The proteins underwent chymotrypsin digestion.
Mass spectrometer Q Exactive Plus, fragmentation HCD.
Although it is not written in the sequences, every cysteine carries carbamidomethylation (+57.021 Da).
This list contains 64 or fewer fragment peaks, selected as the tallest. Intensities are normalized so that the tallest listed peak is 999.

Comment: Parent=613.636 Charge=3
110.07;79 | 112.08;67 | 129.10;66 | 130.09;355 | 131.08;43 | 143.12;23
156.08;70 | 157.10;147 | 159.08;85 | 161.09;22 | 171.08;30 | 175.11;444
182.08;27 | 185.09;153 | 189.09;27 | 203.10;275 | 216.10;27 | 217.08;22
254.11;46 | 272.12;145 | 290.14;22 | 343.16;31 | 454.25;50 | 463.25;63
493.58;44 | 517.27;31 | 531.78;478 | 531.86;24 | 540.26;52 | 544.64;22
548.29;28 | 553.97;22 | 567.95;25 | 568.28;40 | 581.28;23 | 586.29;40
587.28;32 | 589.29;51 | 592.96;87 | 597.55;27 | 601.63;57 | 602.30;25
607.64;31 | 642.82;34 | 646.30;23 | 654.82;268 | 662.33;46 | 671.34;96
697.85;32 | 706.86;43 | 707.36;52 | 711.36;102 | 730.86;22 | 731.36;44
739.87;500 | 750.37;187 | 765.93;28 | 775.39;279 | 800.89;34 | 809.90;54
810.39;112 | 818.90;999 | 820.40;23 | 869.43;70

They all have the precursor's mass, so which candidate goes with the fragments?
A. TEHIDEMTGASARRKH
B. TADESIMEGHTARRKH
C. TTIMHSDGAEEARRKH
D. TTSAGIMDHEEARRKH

D. Matched fragment ions of the b and y series: 2 for A, 2 for B, 5 for C and 12 for D.

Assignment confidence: 99%
Peaks accounted for:
818.90 → y14++
739.87 → y12++
531.78 → y8++
175.11 → a2+
775.39 → y13++
203.10 → b2+
654.82 → y10++
185.09 → b2-H2O+
272.12 → b3-H2O+
810.39 → y14-NH3++
711.36 → y11++
159.08 → int SA
110.07 → Imm-H
156.08 → y1+
869.43 → y15++
463.25 → y7++
809.90 → y14-H2O++
589.29 → y9++
454.25 → y7-H2O++
731.36 → y12-NH3++
131.08 → int SA-CO
343.16 → b4-H2O+
607.64 → precursor-H2O+++
171.08 → int TS-H2O
216.10 → int SAG
189.09 → int TS
646.30 → y10-NH3++
290.14 → b3+
730.86 → y12-H2O++
161.09 → int TS-CO